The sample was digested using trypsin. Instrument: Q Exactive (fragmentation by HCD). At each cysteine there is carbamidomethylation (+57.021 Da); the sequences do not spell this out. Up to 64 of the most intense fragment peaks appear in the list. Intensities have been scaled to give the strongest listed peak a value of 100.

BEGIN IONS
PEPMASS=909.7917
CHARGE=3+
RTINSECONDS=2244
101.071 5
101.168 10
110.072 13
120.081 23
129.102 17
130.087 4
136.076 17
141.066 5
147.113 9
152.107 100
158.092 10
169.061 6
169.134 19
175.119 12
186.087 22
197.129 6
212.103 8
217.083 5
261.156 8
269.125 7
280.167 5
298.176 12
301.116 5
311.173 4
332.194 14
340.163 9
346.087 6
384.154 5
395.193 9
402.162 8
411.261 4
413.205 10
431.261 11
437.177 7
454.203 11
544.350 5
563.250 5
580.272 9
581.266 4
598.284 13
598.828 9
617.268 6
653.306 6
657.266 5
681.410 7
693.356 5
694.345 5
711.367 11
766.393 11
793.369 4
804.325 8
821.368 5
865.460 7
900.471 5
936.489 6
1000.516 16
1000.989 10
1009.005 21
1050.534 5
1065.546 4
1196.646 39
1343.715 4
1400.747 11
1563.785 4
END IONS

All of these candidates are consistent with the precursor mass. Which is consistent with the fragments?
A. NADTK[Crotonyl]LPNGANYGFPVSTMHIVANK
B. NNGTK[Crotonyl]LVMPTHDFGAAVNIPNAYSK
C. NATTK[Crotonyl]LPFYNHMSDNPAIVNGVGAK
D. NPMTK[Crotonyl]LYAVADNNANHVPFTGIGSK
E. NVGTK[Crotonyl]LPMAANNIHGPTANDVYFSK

Choice A, NADTK[Crotonyl]LPNGANYGFPVSTMHIVANK. b and y ion matches: 18 for A, 1 for B, 3 for C, 2 for D and 1 for E.

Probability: 0.99
Marked peaks: 1196.646 = y11; 120.081 = imm. F; 186.087 = b2; 1009.005 = y19++; 169.134 = int PV-CO; 136.076 = imm. Y; 129.102 = y1-H2O; 1000.516 = y9; 332.194 = y3; 598.284 = b5; 110.072 = imm. H; 298.176 = int TK[Crotonyl]; 1400.747 = y13; 711.367 = b6; 454.203 = int PNGAN; 431.261 = y4; 158.092 = a2; 413.205 = int DTK[Crotonyl]; 147.113 = y1; 598.828 = y11++; 580.272 = b5-H2O; 395.193 = int DTK[Crotonyl]-H2O; 340.163 = int PNGA; 261.156 = y2; 402.162 = b4; 212.103 = int PN; 269.125 = int PNG; 681.410 = y6; 617.268 = int PNGANY; 169.061 = b2-NH3; 653.306 = int PVSTMH; 197.129 = int PV; 217.083 = int DT; 301.116 = b3; 384.154 = b4-H2O; 694.345 = b6-NH3; 544.350 = y5; 280.167 = int TK[Crotonyl]-H2O; 693.356 = b6-H2O; 411.261 = int TK[Crotonyl]L; 1343.715 = y12; 1065.546 = y20++; 130.087 = y1-NH3